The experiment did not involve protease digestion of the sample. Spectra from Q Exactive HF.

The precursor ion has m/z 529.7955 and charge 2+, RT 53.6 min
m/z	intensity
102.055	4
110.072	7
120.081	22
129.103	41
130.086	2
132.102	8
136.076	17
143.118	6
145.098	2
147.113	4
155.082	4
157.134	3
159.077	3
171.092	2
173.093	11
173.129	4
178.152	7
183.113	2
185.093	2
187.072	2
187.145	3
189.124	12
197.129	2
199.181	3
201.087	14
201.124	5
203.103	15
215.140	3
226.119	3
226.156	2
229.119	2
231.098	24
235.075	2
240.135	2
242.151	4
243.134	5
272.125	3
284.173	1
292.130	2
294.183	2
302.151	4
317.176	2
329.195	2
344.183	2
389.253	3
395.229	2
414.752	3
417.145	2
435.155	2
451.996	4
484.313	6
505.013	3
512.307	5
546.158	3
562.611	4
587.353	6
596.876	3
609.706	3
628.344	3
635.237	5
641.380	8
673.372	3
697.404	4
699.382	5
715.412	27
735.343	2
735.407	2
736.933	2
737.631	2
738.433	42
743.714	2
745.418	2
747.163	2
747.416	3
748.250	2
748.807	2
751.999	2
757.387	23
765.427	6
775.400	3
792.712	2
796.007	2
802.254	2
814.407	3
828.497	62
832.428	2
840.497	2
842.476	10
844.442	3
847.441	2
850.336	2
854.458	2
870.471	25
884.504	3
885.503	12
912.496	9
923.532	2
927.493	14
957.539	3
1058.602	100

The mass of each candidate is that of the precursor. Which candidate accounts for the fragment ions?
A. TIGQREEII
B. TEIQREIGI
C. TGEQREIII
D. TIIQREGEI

It's B: TEIQREIGI.

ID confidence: 0.99
Peak identities: 828.497 [y7], 715.412 [y6], 870.471 [b7], 231.098 [b2], 757.387 [b6], 203.103 [a2], 927.493 [b8], 189.124 [y2], 842.476 [a7], 132.102 [y1], 587.353 [y5], 102.055 [imm(E)], 697.404 [y6-H2O], 414.752 [y7 2+], 628.344 [b5], 957.539 [y8], 344.183 [b3], 294.183 [y5 2+]